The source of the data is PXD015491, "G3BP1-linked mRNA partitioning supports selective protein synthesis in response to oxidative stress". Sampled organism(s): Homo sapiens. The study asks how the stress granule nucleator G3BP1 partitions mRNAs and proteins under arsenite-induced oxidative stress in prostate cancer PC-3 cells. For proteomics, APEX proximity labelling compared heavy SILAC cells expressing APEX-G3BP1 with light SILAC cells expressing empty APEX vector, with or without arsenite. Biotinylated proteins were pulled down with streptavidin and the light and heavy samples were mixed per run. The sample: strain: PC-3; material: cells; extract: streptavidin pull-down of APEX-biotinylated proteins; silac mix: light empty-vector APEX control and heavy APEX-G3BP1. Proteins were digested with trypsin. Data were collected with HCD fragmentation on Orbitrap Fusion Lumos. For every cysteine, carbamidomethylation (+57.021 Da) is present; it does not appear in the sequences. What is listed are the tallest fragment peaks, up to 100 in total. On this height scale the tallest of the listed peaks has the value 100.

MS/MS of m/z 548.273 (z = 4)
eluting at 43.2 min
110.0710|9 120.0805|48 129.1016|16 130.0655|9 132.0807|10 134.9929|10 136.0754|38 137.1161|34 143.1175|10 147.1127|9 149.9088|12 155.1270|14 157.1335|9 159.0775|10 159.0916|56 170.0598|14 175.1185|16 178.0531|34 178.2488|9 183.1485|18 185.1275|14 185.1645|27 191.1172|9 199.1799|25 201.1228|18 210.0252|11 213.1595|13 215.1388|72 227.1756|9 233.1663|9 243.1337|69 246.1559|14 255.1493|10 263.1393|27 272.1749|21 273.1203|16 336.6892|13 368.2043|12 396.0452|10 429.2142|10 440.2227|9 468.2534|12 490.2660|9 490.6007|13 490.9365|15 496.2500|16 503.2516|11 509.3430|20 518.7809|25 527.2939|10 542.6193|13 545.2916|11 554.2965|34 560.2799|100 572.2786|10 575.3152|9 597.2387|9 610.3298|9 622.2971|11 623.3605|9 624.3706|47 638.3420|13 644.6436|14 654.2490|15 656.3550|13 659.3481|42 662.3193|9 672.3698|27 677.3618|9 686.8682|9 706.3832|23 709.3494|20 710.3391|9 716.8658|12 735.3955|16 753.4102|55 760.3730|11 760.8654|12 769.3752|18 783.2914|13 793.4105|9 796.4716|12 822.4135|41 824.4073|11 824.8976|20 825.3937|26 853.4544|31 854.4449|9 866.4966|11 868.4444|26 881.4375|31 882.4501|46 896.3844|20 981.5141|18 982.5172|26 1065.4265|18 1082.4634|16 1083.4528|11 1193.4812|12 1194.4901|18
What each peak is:
- 110.0710: imm H
- 120.0805: imm F
- 137.1161: y1-H2O
- 155.1270: y1
- 159.0916: imm W
- 215.1388: a2
- 243.1337: b2
- 368.2043: y6-H2O^2
- 429.2142: b3
- 509.3430: y4
- 624.3706: y5
- 710.3391: b12-H2O^2
- 716.8658: y12^2
- 735.3955: y6-H2O
- 753.4102: y6
- 760.3730: y13^2
- 824.8976: y14^2
- 825.3937: y14^2 isotope
- 866.4966: y7
- 881.4375: y15^2
- 981.5141: y8
Assignment: IEWLESHQDADIEDFK[Label:13C(6)15N(2)]AK[Label:13C(6)15N(2)] (confidence 99%)
Mods: a heavy SILAC label on K16 and a heavy SILAC label on K18
Calculated mass: 2189.0612 Da
Matched intensity: 31%
Backbone bonds with an ion: 11 of 17
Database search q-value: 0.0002
Protein match: Endoplasmic reticulum chaperone BiP (HSPA5, P11021)
Species: Homo sapiens